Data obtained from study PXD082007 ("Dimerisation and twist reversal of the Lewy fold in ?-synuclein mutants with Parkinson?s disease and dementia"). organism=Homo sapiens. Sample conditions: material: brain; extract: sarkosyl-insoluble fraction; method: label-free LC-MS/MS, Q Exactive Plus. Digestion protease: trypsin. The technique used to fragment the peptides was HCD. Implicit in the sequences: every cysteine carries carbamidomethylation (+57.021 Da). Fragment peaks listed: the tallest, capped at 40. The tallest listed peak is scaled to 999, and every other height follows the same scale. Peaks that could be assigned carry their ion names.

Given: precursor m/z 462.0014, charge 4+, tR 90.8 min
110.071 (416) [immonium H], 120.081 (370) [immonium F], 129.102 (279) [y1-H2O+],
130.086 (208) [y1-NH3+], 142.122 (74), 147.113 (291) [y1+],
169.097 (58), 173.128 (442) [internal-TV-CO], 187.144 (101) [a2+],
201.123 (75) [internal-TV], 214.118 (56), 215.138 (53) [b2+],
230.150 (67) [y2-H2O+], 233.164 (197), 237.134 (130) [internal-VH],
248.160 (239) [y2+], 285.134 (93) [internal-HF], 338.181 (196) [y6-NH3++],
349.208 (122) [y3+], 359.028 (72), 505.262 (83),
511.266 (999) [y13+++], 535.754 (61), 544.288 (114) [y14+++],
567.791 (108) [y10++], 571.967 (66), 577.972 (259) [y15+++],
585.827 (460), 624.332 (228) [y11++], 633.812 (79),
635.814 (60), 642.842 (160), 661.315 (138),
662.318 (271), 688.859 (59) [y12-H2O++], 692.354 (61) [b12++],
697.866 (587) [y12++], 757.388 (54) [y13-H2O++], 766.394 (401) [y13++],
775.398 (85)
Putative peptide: ITVHFINRDGETLTTK
Confidence: 99%
Could also be: nothing close
Mods: none; Matched intensity: 76%; Cleavages seen: 10 of 15; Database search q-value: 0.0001; Protein: Adrenodoxin, mitochondrial (FDX1, P10109); Taxon: Homo sapiens; Observed mass: 1843.976 Da; Residues whose order the peaks leave open: N7-T12